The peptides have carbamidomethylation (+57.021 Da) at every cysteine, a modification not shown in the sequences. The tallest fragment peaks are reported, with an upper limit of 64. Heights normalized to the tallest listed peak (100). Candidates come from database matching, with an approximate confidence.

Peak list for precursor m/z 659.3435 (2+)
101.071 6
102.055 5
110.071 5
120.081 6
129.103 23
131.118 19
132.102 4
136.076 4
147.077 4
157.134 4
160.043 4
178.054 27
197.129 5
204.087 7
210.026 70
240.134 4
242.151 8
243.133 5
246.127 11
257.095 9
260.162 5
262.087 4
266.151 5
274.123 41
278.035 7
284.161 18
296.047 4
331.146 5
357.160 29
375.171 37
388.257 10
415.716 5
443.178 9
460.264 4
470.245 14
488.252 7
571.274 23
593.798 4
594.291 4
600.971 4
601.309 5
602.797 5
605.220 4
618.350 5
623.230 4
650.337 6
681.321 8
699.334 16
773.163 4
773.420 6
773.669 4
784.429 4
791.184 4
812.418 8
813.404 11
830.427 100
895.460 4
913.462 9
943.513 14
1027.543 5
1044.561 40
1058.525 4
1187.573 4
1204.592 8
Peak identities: [(132.102, "y(1) +I"), (260.162, "y(2) +Q"), (388.257, "y(3) +K"), (618.350, "y(5) +TE"), (830.427, "y(7) +PD"), (415.716, "y(7)^2"), (943.513, "y(8) +L"), (1044.561, "y(9) +T"), (1204.592, "y(10) +C"), (602.797, "y(10)^2"), (274.123, "b(2) +IC"), (375.171, "b(3) +T"), (488.252, "b(4) +L"), (1058.525, "b(9)"), (593.798, "b(10)^2 +Q"), (242.151, "y(2)-H2O"), (243.133, "y(2)-NH3"), (812.418, "y(7)-H2O"), (813.404, "y(7)-NH3"), (1027.543, "y(9)-NH3"), (1187.573, "y(10)-NH3"), (594.291, "y(10)-NH3^2"), (357.160, "b(3)-H2O"), (470.245, "b(4)-H2O"), (246.127, "a(2)"), (460.264, "a(4)"), (650.337, "prec-H2O^2"), (262.087, "internal CT"), (443.178, "internal PDTE"), (571.274, "internal PDTEK"), (699.334, "internal PDTEKQ"), (101.071, "imm. Q"), (102.055, "imm. E")]
Suggested sequence: ICTLPDTEKQI - 0.99
PTMs: only the fixed ones | Precursor mass error: +5.9 ppm | Explained intensity: 62% | Cleavages seen: 8 of 10 | Observed mass: 1316.672 Da | Order not shown by the fragments: P5-D6, T7-E8

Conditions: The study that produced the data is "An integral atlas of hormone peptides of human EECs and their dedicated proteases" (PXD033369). The analysed material came from Homo sapiens. Conditions of this sample: genotype: wild type. Enzyme field: none; sample not digested. Instrument | Orbitrap Exploris 480.